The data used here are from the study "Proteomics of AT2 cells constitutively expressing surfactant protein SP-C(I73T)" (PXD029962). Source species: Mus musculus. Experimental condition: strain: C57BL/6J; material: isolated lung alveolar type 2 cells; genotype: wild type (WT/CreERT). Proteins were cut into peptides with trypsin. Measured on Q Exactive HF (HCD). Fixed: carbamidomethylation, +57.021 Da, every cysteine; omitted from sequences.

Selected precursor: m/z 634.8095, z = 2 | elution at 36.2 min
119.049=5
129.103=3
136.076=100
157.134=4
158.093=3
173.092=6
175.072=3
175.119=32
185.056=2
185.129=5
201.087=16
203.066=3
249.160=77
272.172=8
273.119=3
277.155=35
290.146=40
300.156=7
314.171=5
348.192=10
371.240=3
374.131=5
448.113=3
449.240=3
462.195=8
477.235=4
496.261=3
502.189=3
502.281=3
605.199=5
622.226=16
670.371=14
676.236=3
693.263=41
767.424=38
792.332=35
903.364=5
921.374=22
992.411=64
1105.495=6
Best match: DSGNQPPAMVPR
Assignment confidence: 99%
Chemical formula: C52H85N17O18S
Monoisotopic mass: 1267.5979 Da
Precursor mass error: +5.1 ppm
Share of listed intensity explained: 18%
Bonds covered: 8 of 11
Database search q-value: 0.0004
Protein's organism: Mus musculus
Neutral mass: 1267.604 Da
Peak assignments:
767.424  y_7
175.119  y_1
670.371  y_6
272.172  y_2
374.131  b_4
158.093  y_1-NH3
175.072  a_2
502.281  y_4
371.240  y_3
203.066  b_2
502.189  b_5
185.056  b_2-H2O
Likely also present: YLAEVACGDDR (2+, m/z 634.78): b_2 277.155, y_2 290.146, b_3 348.192, y_4 462.195, b_4 477.235, y_5 622.226, y_6 693.263, y_7 792.332, y_8 921.374, y_9 992.411, y_10 1105.495